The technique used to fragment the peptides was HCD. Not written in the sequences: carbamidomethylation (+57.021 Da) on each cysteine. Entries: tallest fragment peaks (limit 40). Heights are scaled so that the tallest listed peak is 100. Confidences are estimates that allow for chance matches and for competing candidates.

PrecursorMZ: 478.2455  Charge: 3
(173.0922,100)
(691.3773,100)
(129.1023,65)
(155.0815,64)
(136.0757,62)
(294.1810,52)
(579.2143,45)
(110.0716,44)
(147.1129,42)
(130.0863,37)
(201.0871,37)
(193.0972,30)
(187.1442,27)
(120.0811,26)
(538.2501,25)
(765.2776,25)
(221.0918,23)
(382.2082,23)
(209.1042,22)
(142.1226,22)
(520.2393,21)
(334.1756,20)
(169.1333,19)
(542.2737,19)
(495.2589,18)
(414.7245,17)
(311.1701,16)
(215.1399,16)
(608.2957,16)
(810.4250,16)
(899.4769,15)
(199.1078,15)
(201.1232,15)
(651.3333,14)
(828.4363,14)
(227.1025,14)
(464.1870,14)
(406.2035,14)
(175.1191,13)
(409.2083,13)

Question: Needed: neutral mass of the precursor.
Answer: 1431.715 Da, calculated as (m/z − 1.00728) × 3.

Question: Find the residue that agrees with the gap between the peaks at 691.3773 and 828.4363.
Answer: A gap of 137.0590 fits histidine (H), residue mass 137.0589.

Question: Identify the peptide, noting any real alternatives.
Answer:
1. AEGYLAHPVNAYK	0.99

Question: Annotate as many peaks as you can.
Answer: 110.07 = imm H; 129.10 = y1-H2O; 130.09 = y1-NH3; 136.08 = imm Y; 147.11 = y1; 173.09 = a2; 193.10 = internal-GY-CO; 201.09 = b2; 209.10 = internal-AH; 221.09 = internal-GY; 311.17 = internal-PVN; 334.18 = internal-GYL; 382.21 = internal-PVNA; 414.72 = y7²⁺; 495.26 = y4; 691.38 = y6; 828.44 = y7; 899.48 = y8

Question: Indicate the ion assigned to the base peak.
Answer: The peak at m/z 173.0922 is assigned to a2, which represents the first 2 residues (AE), charge 1+, minus CO.